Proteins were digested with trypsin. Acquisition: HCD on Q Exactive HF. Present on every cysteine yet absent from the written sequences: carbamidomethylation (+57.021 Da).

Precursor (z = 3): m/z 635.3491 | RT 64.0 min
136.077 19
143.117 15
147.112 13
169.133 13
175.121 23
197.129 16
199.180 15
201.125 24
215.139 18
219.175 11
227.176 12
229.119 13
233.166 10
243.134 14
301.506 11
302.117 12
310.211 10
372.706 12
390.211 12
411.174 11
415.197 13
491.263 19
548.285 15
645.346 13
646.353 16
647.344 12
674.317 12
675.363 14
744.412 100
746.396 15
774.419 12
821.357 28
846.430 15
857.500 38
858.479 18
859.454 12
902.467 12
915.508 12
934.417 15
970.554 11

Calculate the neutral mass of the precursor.
Neutral mass: 1903.025 Da; formula: (m/z − 1.00728) × 3.

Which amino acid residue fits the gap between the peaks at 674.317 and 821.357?
gap=147.040; residue=methionine (M) with oxidation; residue mass=147.035

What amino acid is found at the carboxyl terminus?
Arginine (R).

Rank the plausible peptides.
ITM[Oxidation]SAPGM[Oxidation]ILLPVIMER (confident)

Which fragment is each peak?
y1 (175.121) | b2-H2O (197.129) | b2 (215.139) | PGM[Oxidation] internal (302.117) | LPV internal (310.211) | y6^2 (372.706) | y4 (548.285) | y5 (647.344) | b7 (674.317) | y6 (744.412) | b8 (821.357) | y7 (857.500)

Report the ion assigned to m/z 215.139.
The peak at m/z 215.139 belongs to b2, i.e. the first 2 residues (IT), charge 1+.